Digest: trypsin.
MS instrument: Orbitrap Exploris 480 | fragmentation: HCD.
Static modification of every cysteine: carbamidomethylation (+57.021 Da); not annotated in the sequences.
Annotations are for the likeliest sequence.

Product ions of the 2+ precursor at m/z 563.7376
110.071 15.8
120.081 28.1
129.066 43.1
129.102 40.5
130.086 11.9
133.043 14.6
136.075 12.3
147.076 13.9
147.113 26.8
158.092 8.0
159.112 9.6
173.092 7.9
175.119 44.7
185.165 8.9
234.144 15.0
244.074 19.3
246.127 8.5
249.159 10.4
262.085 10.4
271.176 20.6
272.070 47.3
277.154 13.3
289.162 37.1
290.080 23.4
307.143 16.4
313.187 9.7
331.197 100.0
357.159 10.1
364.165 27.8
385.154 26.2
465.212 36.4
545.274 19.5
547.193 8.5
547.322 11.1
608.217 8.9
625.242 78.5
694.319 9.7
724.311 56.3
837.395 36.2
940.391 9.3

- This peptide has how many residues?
  A total of 9 residues.

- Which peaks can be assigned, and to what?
  147.113 (y1 +K); 307.143 (y2 +C); 364.165 (y3 +G); 465.212 (y4 +T); 625.242 (y5 +C); 724.311 (y6 +V); 837.395 (y7 +L); 290.080 (b2 +EC); 129.102 (y1-H2O); 130.086 (y1-NH3); 608.217 (y5-NH3); 272.070 (b2-H2O); 385.154 (b3-H2O); 262.085 (a2); 133.043 (imm. C(cam))

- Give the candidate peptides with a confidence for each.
    ECLVCTGCK, 99%

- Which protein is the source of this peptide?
  Four and a half LIM domains protein 3 (Fhl3, Q9R059), residues 184 to 192.

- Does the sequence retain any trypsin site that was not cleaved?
  None.

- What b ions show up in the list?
  b2.